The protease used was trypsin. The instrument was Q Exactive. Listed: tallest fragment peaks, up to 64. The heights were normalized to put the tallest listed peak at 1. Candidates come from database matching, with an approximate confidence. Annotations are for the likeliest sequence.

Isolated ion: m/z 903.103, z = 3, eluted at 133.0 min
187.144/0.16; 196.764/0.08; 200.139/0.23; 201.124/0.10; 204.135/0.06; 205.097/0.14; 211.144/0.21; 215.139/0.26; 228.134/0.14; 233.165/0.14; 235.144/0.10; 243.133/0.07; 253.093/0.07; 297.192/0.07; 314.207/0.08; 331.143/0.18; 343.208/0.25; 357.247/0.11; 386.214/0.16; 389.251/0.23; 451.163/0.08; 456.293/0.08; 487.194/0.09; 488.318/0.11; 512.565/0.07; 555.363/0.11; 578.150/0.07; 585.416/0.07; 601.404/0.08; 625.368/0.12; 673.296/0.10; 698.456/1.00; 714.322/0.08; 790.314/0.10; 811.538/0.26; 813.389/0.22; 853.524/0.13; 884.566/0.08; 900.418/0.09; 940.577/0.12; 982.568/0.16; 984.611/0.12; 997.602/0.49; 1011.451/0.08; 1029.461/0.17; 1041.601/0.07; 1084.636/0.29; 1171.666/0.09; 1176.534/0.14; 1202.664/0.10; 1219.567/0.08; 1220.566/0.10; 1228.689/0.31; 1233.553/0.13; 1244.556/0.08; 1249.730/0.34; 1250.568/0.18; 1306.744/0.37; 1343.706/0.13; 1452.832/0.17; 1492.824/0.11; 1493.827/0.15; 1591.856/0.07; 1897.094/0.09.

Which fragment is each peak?
* 389.251 = y3 +TIR
* 488.318 = y4 +V
* 601.404 = y5 +L
* 698.456 = y6 +P
* 811.538 = y7 +L
* 940.577 = y8 +E
* 997.602 = y9 +G
* 1084.636 = y10 +S
* 1171.666 = y11 +S
* 1228.689 = y12 +G
* 1343.706 = y13 +D
* 228.134 = b2 +NI
* 714.322 = b6
* 813.389 = b7 +V
* 900.418 = b8 +S
* 1029.461 = b9 +E
* 1176.534 = b10 +F
* 1233.553 = b11 +G
* 1011.451 = b9-H2O
* 200.139 = a2
* 187.144 = internal TI-CO
* 201.124 = internal VT
* 205.097 = internal FG
* 211.144 = internal LP
* 215.139 = internal TI
* 243.133 = internal EL
* 253.093 = internal HD
* 314.207 = internal LVT
* 451.163 = internal FGMD
* 487.194 = internal FSHD

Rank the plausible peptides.
1. NIFSHDVSEFGMDGSSGELPLVTIR (99%)